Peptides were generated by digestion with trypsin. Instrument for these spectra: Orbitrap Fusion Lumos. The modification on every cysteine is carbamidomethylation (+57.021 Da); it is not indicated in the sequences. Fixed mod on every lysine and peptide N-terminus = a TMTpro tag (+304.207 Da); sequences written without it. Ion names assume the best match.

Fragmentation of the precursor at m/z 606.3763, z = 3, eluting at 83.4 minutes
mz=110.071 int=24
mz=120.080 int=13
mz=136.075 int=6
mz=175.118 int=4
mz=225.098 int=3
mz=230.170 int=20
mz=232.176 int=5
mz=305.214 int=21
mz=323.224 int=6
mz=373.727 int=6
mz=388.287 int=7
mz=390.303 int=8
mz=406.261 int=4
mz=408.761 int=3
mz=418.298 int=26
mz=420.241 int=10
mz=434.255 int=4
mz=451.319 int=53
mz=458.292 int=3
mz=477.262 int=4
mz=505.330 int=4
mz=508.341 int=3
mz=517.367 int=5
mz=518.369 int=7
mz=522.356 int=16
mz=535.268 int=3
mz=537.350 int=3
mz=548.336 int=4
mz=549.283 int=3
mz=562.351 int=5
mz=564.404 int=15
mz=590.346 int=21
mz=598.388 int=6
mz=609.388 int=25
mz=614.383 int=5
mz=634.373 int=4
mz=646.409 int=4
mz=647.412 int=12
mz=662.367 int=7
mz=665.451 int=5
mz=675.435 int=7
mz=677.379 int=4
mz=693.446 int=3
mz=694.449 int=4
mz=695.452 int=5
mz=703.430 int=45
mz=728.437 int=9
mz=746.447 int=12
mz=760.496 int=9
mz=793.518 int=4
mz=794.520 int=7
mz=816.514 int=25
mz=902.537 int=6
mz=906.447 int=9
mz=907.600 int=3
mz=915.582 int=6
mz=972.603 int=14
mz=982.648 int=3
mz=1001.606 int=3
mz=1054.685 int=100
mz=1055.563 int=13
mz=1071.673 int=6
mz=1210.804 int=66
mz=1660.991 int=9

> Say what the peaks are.
451.319 [y1]; 522.356 [y2]; 609.388 [y3]; 746.447 [y4]; 373.727 [y4^2+]; 902.537 [y6]; 1001.606 [y7]; 420.241 [b1]; 477.262 [b2]; 590.346 [b3]; 703.430 [b4]; 816.514 [b5]; 915.582 [b6]; 972.603 [b7]; 1071.673 [b8]; 505.330 [y2-NH3]; 728.437 [y4-H2O]; 562.351 [a3]; 675.435 [a4]; 110.071 [imm H]; 305.214 [cleaved tag]

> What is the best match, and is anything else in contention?
DGLLIVGVHSAK - near certain, 99%
Likely also present: TAAENDFVTLK (3+), giving 548.336 [b3]; 564.404 [y2]; 665.451 [y3]; 677.379 [b4]; 906.447 [b6]